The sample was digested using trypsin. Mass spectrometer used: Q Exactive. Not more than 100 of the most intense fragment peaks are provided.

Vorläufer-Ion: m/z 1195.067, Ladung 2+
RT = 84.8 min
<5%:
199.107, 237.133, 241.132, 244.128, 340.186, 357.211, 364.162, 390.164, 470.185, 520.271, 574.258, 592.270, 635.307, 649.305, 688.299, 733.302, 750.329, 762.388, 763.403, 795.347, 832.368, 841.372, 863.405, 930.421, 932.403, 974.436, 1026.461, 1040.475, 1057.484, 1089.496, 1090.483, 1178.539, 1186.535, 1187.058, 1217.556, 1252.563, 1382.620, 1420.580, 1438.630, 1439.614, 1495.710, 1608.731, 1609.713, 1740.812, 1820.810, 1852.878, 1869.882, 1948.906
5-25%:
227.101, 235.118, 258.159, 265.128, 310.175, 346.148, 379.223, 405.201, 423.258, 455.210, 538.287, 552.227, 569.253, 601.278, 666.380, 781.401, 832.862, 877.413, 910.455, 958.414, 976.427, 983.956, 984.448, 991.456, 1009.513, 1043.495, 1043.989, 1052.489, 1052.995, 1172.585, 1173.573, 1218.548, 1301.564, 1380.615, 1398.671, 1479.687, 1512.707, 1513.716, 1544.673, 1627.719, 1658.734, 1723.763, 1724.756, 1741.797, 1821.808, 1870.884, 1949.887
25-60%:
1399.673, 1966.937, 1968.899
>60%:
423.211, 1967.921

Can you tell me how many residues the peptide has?
Length: 19 residues.

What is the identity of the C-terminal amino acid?
Lysine (K).

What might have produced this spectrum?
WVHPEIDNPEYVEDKDLYK, almost certain

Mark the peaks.
y2 at 310.175, y3 at 423.258, y4 at 538.287, y5 at 666.380, y6 at 781.401, y7 at 910.455, y8 at 1009.513, y9 at 1172.585, y11 at 1398.671, y12 at 1512.707, y13 at 1627.719, y14 at 1740.812, y15 at 1869.882, y16 at 1966.937, y17++ at 1052.489, b3 at 423.211, b4 at 520.271, b5 at 649.305, b6 at 762.388, b7 at 877.413, b8 at 991.456, b10 at 1217.556, b11 at 1380.615, b12 at 1479.687, b13 at 1608.731, b14 at 1723.763, b16++ at 983.956, b17++ at 1040.475, y6-H2O at 763.403, y12-NH3 at 1495.710, y13-H2O at 1609.713, y15-NH3 at 1852.878, y16-H2O at 1948.906, y17-H2O++ at 1043.495, y17-NH3++ at 1043.989, b3-H2O at 405.201, b8-NH3 at 974.436, b16-NH3 at 1949.887, a2 at 258.159, parent-NH3++ at 1186.535, internal-PE-CO at 199.107, internal-PE at 227.101, internal-HP at 235.118, internal-VH at 237.133, internal-DK at 244.128, internal-PEI at 340.186, internal-HPE-H2O at 346.148, internal-KDL at 357.211, internal-HPE at 364.162, internal-PEY at 390.164, internal-PEID at 455.210, internal-PEIDN at 569.253, internal-PEYVED at 733.302, y17++ M+1 at 1052.995, y11 M+1 at 1399.673, y12 M+1 at 1513.716, b14 M+1 at 1724.756, y15 M+1 at 1870.884

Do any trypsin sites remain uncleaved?
It contains 1, located after K15.

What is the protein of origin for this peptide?
Calreticulin (MEDL_18512, A0A8S3R7D4), residues 289 to 307.

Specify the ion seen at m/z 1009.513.
mz=1009.513; ion=y8; description=the last 8 residues (VEDKDLYK), charge 1+

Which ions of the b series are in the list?
b3, b4, b5, b6, b7, b8, b10, b11, b12, b13, b14, b16 and b17.